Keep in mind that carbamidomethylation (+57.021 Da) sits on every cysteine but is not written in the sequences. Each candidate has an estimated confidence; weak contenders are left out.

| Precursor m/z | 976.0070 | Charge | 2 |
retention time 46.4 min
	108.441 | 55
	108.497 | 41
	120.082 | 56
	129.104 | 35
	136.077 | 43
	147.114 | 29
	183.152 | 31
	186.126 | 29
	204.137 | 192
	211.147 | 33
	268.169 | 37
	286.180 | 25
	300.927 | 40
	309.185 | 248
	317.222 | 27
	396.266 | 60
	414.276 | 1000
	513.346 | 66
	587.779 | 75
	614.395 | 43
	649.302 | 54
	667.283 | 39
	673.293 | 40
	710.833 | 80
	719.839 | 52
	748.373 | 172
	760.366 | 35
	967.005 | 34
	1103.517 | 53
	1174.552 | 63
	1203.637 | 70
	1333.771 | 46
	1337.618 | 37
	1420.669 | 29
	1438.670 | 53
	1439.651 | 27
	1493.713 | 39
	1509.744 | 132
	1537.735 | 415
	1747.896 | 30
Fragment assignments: y1 at 147.114, y2 at 204.137, y3 at 317.222, y4 at 414.276, y5 at 513.346, y6 at 614.395, y11 at 1203.637, b5 at 649.302, b6 at 748.373, b9 at 1103.517, b10 at 1174.552, b10++ at 587.779, b11 at 1337.618, b12 at 1438.670, b12++ at 719.839, b13 at 1537.735, y1-H2O at 129.104, y2-H2O at 186.126, y4-H2O at 396.266, b12-H2O++ at 710.833, b13-H2O++ at 760.366, a13 at 1509.744, precursor-H2O++ at 967.005, internal-PL-CO at 183.152, internal-PL at 211.147, internal-PLG at 268.169, imm(F) at 120.082, imm(Y) at 136.077
Hits:
1. SFREEVPEEAYTVPLGK 99%
Mods: none; Formula: C88H135N21O29; Precursor mass error: +13.3 ppm; Matched intensity: 82%; Bonds covered: 10 of 16; Protein: Alpha-ketoacid dehydrogenase subunit beta (RAK27_16745, A0AAW9KDU2); Residues: 179-195; Organism: Carnobacterium maltaromaticum; Neutral mass: 1949.999 Da; Order not shown by the fragments: S1-E5, P7-E9

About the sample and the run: Sample details: material: bacterial cells; medium: meat simulation medium; time: exponential growth phase. Cleaved with trypsin. MS2 spectra: HCD, acquired on Q Exactive HF-X.